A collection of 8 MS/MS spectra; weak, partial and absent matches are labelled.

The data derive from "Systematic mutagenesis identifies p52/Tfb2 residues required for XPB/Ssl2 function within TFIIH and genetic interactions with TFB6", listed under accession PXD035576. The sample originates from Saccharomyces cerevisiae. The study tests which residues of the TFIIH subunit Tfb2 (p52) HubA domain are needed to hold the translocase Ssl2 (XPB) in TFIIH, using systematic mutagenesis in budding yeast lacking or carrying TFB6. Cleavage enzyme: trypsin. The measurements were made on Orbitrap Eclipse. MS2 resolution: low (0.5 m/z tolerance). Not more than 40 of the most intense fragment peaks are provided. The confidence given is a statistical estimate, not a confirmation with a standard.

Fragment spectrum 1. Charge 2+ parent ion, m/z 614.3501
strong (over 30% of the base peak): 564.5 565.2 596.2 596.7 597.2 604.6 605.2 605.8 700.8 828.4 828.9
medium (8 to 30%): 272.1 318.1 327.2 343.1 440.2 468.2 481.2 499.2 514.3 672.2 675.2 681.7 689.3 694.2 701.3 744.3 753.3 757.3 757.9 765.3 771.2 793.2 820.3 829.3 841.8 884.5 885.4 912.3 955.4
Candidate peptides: no confident match

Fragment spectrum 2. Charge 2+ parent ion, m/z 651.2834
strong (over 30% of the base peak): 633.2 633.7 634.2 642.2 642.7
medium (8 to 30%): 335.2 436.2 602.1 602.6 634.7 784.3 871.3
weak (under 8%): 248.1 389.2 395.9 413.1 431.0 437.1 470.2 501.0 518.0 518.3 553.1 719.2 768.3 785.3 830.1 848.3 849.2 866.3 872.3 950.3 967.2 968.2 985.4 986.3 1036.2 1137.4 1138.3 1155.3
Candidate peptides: {"[Formyl]-SSNNSNSFTSTK": 0.85}
Molecular formula: C51H80N16O24 | Precursor mass error: -0.7 ppm | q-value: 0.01 | Order taken from the database: S1-N3, N6-S7, T11-K12
Fragment assignments: 248.1 = y2, 335.2 = y3, 413.1 = b4-H2O, 431.0 = b4, 436.2 = y4, 437.1 = y4 M+1, 501.0 = b5-NH3, 518.0 = b5, 642.2 = prec-H2O²⁺, 719.2 = b7, 784.3 = y7, 785.3 = y7 M+1, 848.3 = b8-H2O, 866.3 = b8, 871.3 = y8, 872.3 = y8 M+1, 950.3 = b9-NH3, 967.2 = b9, 968.2 = b9 M+1, 985.4 = y9, 1137.4 = b11-H2O

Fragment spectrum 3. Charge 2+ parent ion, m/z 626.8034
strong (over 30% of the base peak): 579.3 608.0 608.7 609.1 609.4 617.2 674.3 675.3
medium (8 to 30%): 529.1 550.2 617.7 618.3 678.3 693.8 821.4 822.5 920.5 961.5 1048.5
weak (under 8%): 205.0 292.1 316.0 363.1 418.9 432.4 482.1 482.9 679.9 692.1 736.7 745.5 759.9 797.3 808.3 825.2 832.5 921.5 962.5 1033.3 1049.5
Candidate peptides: {"GFSPADVFVQW": 0.99}
Molecular formula: C61H81N13O16 | Precursor mass error: -0.1 ppm | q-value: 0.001 | Order taken from the database: G1-S3, P4-D6, Q10-W11
Fragment assignments: 292.1 = b3, 579.3 = y4, 617.7 = prec-H2O²⁺, 674.3 = b7, 675.3 = b7 M+1, 678.3 = y5, 821.4 = b8, 920.5 = b9, 921.5 = b9 M+1, 961.5 = y8, 962.5 = y8 M+1, 1048.5 = y9 or b10

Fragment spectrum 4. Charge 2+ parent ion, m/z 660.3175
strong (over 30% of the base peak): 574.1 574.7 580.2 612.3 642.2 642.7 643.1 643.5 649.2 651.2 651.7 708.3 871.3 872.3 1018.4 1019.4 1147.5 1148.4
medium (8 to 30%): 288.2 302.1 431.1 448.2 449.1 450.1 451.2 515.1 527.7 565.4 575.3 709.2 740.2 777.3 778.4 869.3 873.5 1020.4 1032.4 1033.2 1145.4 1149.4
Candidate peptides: {"TAEFYQEYLR": 0.99}
Molecular formula: C61H86N14O19 | Precursor mass error: +0.8 ppm | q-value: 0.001 | Order taken from the database: T1-A2
Fragment assignments: 288.2 = y2, 302.1 = b3, 431.1 = b4-H2O, 449.1 = b4, 450.1 = b4 M+1, 451.2 = y3, 565.4 = y8-H2O²⁺, 574.7 = y8²⁺, 580.2 = y4, 612.3 = b5, 651.7 = prec-H2O²⁺, 708.3 = y5, 709.2 = y5 M+1, 740.2 = b6, 869.3 = b7, 871.3 = y6, 872.3 = y6 M+1, 1018.4 = y7, 1019.4 = y7 M+1, 1032.4 = b8, 1033.2 = b8 M+1, 1145.4 = b9, 1147.5 = y8, 1148.4 = y8 M+1

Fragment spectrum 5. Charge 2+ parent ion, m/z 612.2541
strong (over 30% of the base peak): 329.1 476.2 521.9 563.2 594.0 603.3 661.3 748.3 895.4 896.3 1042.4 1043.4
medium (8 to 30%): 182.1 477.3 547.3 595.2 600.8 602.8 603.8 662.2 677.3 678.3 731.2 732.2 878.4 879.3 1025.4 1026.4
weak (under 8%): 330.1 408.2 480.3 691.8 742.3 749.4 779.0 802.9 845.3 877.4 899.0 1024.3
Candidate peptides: {"NDEGFNAFFY": 0.99}
Molecular formula: C58H70N12O18 | Precursor mass error: +0.4 ppm | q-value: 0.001 | Order taken from the database: N1-F5
Fragment assignments: 182.1 = y1, 329.1 = y2, 476.2 = y3, 477.3 = y3 M+1, 547.3 = y4, 563.2 = b5, 603.3 = prec-H2O²⁺, 661.3 = y5, 662.2 = y5 M+1, 677.3 = b6, 678.3 = b6 M+1, 731.2 = b7-NH3, 732.2 = b7-NH3 M+1, 748.3 = b7, 749.4 = b7 M+1, 877.4 = b8-H2O, 878.4 = b8-NH3, 879.3 = b8-NH3 M+1, 895.4 = b8, 896.3 = b8 M+1, 1024.3 = b9-H2O, 1025.4 = b9-NH3, 1026.4 = b9-NH3 M+1, 1042.4 = b9, 1043.4 = b9 M+1

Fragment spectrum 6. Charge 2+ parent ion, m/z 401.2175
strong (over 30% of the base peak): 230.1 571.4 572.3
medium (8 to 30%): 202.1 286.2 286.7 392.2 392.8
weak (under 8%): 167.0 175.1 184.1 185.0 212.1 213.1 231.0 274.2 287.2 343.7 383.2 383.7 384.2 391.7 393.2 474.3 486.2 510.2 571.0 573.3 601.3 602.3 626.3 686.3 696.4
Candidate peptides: {"NDPSIVR with an M+1 precursor": 0.99}
Molecular formula: C33H57N11O12 | Order taken from the database: P3-I5
Fragment assignments: 175.1 = y1, 202.1 = a2, 212.1 = b2-H2O, 230.1 = b2, 274.2 = y2, 286.2 = y5²⁺, 343.7 = y6²⁺, 391.7 = prec-H2O²⁺, 571.4 = y5, 572.3 = y5 M+1, 626.3 = b6

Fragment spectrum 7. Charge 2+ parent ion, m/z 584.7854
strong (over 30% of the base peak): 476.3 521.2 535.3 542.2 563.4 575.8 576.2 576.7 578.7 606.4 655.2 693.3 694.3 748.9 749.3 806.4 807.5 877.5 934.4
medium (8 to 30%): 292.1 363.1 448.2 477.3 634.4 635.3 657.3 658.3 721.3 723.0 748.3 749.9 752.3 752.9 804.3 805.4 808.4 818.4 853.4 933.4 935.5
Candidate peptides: {"GAYALSASWDK": 0.99}
Molecular formula: C53H77N13O17 | Precursor mass error: +0.2 ppm | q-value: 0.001 | Order taken from the database: G1-Y3, W9-K11
Fragment assignments: 292.1 = b3, 363.1 = b4, 448.2 = y3, 476.3 = b5, 477.3 = b5 M+1, 535.3 = y4, 563.4 = b6, 575.8 = prec-H2O²⁺, 606.4 = y5, 634.4 = b7, 635.3 = b7 M+1, 693.3 = y6, 694.3 = y6 M+1, 721.3 = b8, 806.4 = y7, 877.5 = y8

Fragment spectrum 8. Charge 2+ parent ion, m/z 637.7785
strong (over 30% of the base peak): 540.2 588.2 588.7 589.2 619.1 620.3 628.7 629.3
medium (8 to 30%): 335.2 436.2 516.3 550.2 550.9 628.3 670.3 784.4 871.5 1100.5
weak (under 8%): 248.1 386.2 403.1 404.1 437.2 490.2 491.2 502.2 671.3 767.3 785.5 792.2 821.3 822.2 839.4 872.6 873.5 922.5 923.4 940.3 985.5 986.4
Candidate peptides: {"SSNN[Deamidated]SNSFTSTK": 0.50, "SSN[Deamidated]NSNSFTSTK": 0.35, "SSNNSN[Deamidated]SFTSTK": 0.15}
Fragment assignments for the leading candidate: 248.1 = y2, 335.2 = y3, 386.2 = b4-H2O, 404.1 = b4, 436.2 = y4, 437.2 = y4 M+1, 491.2 = b5, 550.9 = y10²⁺, 588.2 = b6-NH3, 628.7 = prec-H2O²⁺, 670.3 = y6, 671.3 = y6 M+1, 767.3 = y7-NH3, 784.4 = y7, 785.5 = y7 M+1, 821.3 = b8-H2O, 822.2 = b8-NH3, 839.4 = b8, 871.5 = y8, 872.6 = y8 M+1, 922.5 = b9-H2O, 940.3 = b9, 1100.5 = y10